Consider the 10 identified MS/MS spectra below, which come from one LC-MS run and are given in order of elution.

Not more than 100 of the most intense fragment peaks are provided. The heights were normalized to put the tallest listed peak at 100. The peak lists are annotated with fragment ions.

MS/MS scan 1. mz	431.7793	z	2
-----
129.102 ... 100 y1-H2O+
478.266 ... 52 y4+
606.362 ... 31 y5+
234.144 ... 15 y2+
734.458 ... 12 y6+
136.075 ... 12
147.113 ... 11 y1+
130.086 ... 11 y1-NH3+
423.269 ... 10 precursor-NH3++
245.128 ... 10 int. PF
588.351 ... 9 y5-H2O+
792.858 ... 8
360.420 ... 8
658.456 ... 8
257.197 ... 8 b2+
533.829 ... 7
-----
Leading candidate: KKKPFSK
Probability correct: 99%
Calculated mass: 861.5436 Da
Explained intensity: 86%
Residues whose order the peaks leave open: P4-F5

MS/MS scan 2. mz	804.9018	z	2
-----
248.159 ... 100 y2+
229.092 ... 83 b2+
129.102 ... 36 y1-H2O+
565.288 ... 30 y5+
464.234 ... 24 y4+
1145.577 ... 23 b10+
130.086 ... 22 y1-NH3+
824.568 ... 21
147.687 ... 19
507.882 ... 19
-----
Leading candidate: NNVHHDTILTTDTK
Probability correct: 90%
Calculated mass: 1607.7903 Da
Explained intensity: 84%
Residues whose order the peaks leave open: V3-L9, T11-D12, T13-K14

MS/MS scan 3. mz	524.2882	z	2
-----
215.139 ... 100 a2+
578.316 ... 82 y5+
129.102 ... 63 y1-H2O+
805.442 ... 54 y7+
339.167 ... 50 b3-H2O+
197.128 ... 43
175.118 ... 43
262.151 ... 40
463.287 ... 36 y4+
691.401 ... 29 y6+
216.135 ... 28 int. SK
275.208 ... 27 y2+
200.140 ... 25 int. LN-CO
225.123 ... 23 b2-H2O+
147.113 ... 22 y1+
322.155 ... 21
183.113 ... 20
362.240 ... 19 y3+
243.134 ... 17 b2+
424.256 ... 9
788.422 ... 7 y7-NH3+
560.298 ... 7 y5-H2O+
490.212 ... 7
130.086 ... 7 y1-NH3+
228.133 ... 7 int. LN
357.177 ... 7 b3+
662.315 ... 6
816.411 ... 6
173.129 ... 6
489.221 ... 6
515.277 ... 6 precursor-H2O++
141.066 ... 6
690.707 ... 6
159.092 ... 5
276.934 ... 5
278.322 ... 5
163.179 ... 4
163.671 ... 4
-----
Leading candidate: ELNIDTSKK
Probability correct: 99%
Calculated mass: 1046.5608 Da
Explained intensity: 72%
Residues whose order the peaks leave open: E1-L2

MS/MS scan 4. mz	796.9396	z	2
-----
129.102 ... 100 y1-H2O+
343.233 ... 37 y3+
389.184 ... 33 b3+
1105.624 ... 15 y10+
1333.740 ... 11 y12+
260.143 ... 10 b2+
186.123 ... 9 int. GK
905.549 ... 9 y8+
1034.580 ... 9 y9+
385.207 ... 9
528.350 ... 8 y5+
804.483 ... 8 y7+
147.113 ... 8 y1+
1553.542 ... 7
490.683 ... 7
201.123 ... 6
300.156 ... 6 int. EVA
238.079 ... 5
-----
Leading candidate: MKEVAETYLGKPVK
Probability correct: 99%
Calculated mass: 1591.8644 Da
Explained intensity: 89%
Residues whose order the peaks leave open: M1-K2, Y8-L9, G10-K11, P12-V13

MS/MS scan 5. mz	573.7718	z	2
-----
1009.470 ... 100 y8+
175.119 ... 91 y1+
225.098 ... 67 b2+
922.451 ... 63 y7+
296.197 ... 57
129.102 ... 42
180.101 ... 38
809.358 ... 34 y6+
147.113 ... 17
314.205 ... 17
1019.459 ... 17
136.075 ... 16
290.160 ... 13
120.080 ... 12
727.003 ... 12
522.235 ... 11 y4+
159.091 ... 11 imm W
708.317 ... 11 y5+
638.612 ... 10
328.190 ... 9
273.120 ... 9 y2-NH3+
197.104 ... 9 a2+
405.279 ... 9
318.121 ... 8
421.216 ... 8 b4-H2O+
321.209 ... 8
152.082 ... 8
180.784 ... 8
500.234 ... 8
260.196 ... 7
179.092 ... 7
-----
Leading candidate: HSLTWMTDR
Probability correct: 99%
Calculated mass: 1145.5288 Da
Explained intensity: 56%
Residues whose order the peaks leave open: M6-D8

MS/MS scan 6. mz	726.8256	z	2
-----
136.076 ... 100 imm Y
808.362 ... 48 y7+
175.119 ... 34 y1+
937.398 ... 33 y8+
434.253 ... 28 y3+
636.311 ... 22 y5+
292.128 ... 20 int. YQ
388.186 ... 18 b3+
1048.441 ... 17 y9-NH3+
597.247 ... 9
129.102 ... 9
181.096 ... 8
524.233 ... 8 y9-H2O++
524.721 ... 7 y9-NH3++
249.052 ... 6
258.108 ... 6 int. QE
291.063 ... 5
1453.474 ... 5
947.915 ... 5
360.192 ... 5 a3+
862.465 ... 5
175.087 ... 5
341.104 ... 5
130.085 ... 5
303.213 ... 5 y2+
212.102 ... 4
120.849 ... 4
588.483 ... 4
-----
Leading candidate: (-17.03)-QLYQEGDSDMKR
Probability correct: 99%
Calculated mass: 1451.6351 Da
Explained intensity: 82%
Residues whose order the peaks leave open: Q1-Y3, G6-D7, S8-D9

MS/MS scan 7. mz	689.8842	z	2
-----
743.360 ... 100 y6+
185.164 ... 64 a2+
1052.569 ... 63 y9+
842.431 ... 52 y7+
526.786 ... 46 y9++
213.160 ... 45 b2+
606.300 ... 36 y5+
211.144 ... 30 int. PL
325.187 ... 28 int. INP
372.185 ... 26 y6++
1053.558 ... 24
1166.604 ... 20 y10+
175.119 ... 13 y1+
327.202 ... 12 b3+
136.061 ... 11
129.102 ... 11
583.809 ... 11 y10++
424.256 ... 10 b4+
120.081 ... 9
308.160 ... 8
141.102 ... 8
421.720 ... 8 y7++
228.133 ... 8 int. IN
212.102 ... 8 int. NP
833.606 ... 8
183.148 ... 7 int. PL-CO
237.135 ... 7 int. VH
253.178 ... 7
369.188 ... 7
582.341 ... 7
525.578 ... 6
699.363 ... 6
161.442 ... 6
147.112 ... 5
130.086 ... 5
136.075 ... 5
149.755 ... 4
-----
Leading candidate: VINPLVHCITNR
Probability correct: 99%
Calculated mass: 1377.7551 Da
Explained intensity: 81%
Residues whose order the peaks leave open: V1-I2, C8-N11

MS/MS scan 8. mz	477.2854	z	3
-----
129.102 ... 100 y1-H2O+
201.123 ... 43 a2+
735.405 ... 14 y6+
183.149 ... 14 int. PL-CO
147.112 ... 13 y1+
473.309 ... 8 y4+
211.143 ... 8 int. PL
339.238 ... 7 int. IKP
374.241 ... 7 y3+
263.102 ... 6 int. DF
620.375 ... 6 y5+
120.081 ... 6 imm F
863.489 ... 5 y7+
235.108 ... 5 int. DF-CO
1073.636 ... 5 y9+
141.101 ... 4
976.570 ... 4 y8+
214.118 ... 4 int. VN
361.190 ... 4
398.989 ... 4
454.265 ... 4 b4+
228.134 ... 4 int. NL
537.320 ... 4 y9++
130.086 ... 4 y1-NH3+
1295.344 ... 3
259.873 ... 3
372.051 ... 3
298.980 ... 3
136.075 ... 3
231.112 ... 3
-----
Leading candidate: DIKPLKDFVNLK
Probability correct: 99%
Calculated mass: 1428.8341 Da
Explained intensity: 90%
Residues whose order the peaks leave open: D1-K3, N10-L11

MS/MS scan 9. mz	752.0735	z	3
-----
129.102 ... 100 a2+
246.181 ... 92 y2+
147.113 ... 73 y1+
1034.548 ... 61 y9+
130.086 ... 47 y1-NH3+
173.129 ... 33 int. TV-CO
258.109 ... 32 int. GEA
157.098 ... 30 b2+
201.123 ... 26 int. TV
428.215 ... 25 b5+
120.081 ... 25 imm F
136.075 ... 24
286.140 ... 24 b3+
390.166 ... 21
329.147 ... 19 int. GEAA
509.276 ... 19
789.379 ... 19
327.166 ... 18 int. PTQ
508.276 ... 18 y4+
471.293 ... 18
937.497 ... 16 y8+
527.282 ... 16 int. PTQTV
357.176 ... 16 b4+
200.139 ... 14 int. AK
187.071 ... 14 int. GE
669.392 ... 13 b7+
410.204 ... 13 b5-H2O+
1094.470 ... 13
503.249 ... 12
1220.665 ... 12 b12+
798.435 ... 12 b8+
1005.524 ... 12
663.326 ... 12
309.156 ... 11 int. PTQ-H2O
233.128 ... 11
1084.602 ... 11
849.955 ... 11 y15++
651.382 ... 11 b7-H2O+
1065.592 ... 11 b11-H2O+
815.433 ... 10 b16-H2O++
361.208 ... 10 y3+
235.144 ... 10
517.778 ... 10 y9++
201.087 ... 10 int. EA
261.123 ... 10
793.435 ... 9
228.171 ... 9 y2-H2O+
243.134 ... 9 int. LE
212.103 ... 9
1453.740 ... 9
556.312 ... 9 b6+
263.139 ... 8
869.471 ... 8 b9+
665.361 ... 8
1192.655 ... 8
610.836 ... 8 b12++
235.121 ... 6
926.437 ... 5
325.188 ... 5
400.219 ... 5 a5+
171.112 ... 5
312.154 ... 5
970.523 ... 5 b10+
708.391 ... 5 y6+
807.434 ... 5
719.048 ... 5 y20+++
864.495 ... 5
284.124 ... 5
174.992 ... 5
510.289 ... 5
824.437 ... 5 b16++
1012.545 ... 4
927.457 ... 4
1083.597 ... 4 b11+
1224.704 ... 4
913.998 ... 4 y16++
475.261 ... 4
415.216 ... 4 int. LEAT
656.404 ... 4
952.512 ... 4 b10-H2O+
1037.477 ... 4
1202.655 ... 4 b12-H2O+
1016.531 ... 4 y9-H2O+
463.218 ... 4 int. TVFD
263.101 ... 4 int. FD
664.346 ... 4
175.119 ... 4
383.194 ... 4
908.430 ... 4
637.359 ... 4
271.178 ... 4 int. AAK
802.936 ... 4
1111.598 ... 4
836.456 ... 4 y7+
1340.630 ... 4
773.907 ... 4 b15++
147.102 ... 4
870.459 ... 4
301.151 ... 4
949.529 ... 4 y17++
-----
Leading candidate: VGEAAKLEATLHPTQTVFDVK
Probability correct: 99%
Calculated mass: 2253.2005 Da
Explained intensity: 73%
Residues whose order the peaks leave open: none

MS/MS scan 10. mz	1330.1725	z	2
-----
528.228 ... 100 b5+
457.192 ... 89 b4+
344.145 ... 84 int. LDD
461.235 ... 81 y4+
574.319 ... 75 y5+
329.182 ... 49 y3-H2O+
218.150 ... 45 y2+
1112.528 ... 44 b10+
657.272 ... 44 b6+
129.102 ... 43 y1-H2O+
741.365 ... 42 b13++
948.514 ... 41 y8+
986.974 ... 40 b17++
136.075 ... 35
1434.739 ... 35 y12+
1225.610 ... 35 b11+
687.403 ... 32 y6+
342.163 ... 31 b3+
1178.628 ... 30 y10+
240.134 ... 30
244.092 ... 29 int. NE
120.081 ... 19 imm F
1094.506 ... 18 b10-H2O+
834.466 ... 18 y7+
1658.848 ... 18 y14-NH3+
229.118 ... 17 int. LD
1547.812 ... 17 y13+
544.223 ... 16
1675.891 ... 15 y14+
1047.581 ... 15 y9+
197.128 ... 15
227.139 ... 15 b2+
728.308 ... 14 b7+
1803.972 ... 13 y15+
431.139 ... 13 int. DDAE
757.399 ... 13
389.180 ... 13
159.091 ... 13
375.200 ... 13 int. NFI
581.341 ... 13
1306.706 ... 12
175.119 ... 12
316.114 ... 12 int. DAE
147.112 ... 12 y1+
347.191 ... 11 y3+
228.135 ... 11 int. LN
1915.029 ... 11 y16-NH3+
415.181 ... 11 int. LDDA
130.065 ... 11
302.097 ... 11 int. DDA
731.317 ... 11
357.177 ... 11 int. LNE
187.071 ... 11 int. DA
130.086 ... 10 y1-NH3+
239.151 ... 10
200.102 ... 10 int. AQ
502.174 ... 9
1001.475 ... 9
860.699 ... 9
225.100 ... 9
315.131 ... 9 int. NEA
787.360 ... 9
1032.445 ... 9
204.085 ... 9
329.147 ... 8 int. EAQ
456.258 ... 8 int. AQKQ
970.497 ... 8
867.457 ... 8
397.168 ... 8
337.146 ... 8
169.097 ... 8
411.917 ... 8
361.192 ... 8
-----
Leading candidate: (+42.01)-ALDDAEAQKQIQQMVNFILNEAK
Probability correct: 99%
Calculated mass: 2658.3323 Da
Explained intensity: 80%
Residues whose order the peaks leave open: A1-L2

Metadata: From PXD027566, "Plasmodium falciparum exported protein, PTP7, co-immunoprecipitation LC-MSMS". The sample originates from Plasmodium falciparum 3D7. Trophozoite-infected RBCs lysed in 1% Triton X-100; GFP-Trap pull-down; on-bead elution with formic acid/trifluoroethanol, TCEP reduction, trypsin digestion; ESI LC-MS/MS on Q Exactive HF. Experimental condition: material: infected red blood cells, mid-trophozoite stage; genotype: PTP7-GFP endogenous tag; treatment: GFP-Trap pull-down of PTP7-GFP; time: mid-trophozoite stage; medium: RPMI 1640 with human serum and AlbuMAX II, human red blood cells; extract: co-immunoprecipitation eluate (GFP-Trap). Cleavage enzyme: trypsin. The measurements were made on Q Exactive HF.